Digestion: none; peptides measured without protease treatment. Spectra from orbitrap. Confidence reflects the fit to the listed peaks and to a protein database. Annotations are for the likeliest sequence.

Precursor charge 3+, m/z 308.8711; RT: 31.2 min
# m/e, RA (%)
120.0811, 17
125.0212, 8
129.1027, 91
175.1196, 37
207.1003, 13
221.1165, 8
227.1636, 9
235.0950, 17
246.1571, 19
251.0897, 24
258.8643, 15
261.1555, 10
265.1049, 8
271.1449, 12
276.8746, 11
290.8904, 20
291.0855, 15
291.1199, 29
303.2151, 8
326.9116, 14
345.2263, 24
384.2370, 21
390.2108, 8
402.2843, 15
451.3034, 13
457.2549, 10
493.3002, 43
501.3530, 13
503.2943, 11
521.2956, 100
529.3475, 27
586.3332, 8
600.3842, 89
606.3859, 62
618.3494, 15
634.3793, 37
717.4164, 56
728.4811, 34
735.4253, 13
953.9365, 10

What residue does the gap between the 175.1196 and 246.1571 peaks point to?
The spacing of 71.0375 matches alanine (A), whose residue mass is 71.0371.

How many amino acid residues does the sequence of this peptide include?
Residues: 9.

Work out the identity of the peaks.
y1 175.12
y2 246.16
y3 345.23
y5 529.35
y6 600.38
y7 728.48

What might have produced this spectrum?
VPKAAIVAR
Estimated confidence: confident, 99%
Runners-up: none in contention

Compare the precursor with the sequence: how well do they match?
Theoretical m/z = 308.8712, thus error = -0.2 ppm.

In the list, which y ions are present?
y1, y2, y3, y5, y6 and y7.

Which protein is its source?
Thioredoxin-interacting protein (TXNIP, Q9H3M7), residues 210 to 218.